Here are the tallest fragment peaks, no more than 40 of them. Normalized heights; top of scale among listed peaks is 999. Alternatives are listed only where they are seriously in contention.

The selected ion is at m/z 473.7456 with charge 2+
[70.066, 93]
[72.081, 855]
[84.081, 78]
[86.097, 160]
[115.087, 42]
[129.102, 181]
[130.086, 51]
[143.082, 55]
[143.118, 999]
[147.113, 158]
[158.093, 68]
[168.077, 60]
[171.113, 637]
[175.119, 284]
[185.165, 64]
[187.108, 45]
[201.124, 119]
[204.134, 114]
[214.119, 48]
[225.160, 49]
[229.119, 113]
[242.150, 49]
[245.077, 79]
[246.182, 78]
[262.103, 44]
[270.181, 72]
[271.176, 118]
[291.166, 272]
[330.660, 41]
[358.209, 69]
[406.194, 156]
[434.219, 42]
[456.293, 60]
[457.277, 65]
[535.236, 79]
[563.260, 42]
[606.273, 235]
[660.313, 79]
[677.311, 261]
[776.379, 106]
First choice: AVVAAEDSGK
Confidence: firm
Modified residues: none; Elemental formula: C39H67N11O16; Monoisotopic mass: 945.4767 Da; Matched intensity: 73%; Cleavages seen: 8 of 9; Source protein: Uncharacterized protein SAV0968 (SAV0968, Q99VC2); Residues: 63-72; Protein's organism: Staphylococcus aureus; Neutral mass: 945.477 Da
Peak assignments: {"147.113": "y1", "204.134": "y2", "291.166": "y3", "406.194": "y4", "535.236": "y5", "606.273": "y6", "677.311": "y7", "776.379": "y8", "171.113": "b2", "270.181": "b3", "129.102": "y1-18", "130.086": "y1-17", "187.108": "y2-17", "143.118": "a2", "115.087": "internal AA-28", "143.082": "internal AA", "242.150": "internal VAA", "245.077": "internal ED", "72.081": "Imm-V", "84.081": "Imm-K-17"}

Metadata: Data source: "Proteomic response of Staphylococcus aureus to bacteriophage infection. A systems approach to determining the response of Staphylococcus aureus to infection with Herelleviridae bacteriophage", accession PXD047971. In terms of species, the sample is from Staphylococcus aureus. Recorded for this sample: strain: SA191REV (sequence type 239); material: cells; medium: LB. The sample was digested using trypsin. MS/MS acquired on Q Exactive HF.